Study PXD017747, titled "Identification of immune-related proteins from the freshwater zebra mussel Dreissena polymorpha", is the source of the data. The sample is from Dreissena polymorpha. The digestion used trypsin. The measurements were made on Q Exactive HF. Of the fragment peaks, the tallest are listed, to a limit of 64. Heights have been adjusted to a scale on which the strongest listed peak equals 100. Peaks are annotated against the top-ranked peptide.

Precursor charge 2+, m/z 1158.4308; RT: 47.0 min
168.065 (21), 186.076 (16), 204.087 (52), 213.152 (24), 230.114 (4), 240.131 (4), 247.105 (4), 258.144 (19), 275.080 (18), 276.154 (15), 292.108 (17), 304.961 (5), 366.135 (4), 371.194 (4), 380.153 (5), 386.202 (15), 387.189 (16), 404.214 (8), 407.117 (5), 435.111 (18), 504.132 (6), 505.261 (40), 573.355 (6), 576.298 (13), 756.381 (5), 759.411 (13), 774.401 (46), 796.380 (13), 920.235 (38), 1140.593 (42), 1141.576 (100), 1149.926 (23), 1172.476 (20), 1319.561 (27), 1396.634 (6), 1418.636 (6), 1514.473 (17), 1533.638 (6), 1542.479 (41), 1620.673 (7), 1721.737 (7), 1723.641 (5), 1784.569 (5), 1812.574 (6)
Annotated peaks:
y2 +EK 276.15
y3 +Q 404.21
y4 +T 505.26
y5 +A 576.30
y7 +PT 774.40
y10 +SC[+57.0215]E[+21.9819] 1172.48
y11 +F 1319.56
y12 +V 1418.64
y13 +D 1533.64
y14 +S 1620.67
y15 +T 1721.74
b3 +C[+57.0215]GG 275.08
b4 +C[+57.0215] 435.11
b13 1542.48
y2-H2O 258.14
y3-H2O 386.20
y3-NH3 387.19
y7-H2O 756.38
a4 407.12
a13 1514.47
parent-NH3^2 1149.93
internal TQ 230.11
internal PTAT 371.19
Ranked matches:
1) C[+57.0215]GGC[+57.0215]C[+57.0215]TSDVFSC[+57.0215]EPTATQEK, carrying a sodium ion in place of a proton (+21.982 Da) at an undetermined site [0.90]
Protein match: Platelet-derived growth factor (PDGF) family profile domain-containing protein (DPMN_116218, A0A9D4QTC7)